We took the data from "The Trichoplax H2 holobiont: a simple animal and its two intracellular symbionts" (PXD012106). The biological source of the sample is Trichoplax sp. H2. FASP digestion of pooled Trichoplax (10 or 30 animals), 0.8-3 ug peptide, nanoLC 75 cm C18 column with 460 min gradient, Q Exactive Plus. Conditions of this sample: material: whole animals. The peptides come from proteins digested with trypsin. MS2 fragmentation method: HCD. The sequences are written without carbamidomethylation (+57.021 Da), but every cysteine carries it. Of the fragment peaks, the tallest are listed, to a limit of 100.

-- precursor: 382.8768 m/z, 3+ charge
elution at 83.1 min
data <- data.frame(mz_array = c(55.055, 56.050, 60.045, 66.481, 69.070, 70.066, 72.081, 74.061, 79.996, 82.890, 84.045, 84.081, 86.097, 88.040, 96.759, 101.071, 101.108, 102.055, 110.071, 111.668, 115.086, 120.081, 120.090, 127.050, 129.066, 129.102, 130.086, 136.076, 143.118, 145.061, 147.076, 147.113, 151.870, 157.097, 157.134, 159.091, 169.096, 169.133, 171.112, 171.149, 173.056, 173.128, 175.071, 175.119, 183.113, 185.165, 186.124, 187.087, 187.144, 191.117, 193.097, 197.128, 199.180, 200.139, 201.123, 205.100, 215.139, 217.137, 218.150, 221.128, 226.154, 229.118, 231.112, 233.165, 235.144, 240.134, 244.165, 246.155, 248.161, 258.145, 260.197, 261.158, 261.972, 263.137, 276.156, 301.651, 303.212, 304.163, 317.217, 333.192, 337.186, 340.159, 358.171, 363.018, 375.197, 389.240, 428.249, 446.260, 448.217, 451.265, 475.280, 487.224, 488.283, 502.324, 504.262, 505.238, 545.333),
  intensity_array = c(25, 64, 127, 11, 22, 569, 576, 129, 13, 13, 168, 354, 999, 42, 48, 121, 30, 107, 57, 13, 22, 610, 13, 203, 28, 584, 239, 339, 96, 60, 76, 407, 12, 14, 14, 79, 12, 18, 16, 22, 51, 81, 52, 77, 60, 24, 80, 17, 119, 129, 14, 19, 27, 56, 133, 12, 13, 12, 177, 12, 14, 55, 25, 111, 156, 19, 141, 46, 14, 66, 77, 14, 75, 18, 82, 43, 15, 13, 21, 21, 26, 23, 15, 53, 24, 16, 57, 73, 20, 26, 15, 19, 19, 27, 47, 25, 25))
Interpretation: GDGKFPVEVAK
Probability: 0.99
Lower-ranked matches: nothing close
Modified residues: none | Molecular formula: C52H83N13O16 | Error: +0.4 ppm | Cleavages seen: 8 of 10 | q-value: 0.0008 | From protein: Aminotransferase class I/classII large domain-containing protein (TRIADDRAFT_53439, B3RP84) | Protein positions: 60-70 | Observed mass: 1145.609 Da | Residues the ladder does not order: G1-D2, G3-K4
Explained peaks:
imm. P: 70.066
imm. V: 72.081
y1^2+: 74.061
imm. E-H2O: 84.045
imm. K-NH3: 84.081
imm. D: 88.040
imm. K: 101.108
imm. E: 102.055
imm. F: 120.081
y1-H2O: 129.102
y1-NH3: 130.086
a2: 145.061
y1: 147.113
b2: 173.056
y2-H2O: 200.139
y2-NH3: 201.123
y2: 218.150
b6^2+: 301.651
y3: 317.217
internal GKF: 333.192
b4-H2O: 340.159
b4: 358.171
y4-H2O: 428.249
y4: 446.260
internal DGKF: 448.217
b5-H2O: 487.224
b5: 505.238
y5: 545.333